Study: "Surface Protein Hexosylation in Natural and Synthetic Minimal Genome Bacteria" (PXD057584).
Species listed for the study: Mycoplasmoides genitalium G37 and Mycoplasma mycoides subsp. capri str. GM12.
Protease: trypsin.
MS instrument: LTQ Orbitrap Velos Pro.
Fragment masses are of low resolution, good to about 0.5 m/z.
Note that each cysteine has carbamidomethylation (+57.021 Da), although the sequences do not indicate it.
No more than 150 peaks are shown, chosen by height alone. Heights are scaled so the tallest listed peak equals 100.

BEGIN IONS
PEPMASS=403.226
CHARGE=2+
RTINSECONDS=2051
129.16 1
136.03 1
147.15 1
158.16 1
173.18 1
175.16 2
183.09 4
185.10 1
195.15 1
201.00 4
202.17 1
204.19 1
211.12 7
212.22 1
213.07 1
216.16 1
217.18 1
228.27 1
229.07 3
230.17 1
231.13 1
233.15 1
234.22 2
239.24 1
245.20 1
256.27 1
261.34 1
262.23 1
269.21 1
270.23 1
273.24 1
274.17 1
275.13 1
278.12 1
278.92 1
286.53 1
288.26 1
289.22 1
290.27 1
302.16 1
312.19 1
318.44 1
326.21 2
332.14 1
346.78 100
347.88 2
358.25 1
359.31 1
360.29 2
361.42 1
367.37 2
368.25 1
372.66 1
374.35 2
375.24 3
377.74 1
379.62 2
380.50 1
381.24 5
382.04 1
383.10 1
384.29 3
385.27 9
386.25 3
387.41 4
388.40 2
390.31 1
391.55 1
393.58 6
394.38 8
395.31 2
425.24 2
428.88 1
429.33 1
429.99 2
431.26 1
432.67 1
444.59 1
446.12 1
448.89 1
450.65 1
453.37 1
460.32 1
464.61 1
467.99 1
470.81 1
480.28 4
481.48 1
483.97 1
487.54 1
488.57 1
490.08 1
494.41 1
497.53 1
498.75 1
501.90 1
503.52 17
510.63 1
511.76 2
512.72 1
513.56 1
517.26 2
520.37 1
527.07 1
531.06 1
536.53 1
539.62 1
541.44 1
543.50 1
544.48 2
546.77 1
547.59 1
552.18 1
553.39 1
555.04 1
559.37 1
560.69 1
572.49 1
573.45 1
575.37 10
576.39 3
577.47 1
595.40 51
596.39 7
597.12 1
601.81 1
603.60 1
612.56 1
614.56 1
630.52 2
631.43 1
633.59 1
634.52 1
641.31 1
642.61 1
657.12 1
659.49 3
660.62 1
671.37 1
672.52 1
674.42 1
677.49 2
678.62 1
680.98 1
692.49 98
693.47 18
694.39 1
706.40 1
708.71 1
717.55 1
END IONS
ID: LPDVFSK - almost certain
Mods: none; Chemical formula: C38H60N8O11; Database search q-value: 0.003; Neutral mass: 804.437 Da; Termini: one end was not made by the enzyme; Order taken from the database: F5-S6
Explained peaks:
183.09: a2+
211.12: b2+
326.21: b3+
346.78: y6++
381.24: y3+
394.38: precursor-H2O++
480.28: y4+
481.48: y4+ isotope
595.40: y5+
596.39: y5+ isotope
659.49: b6+
660.62: b6+ isotope
692.49: y6+
693.47: y6+ isotope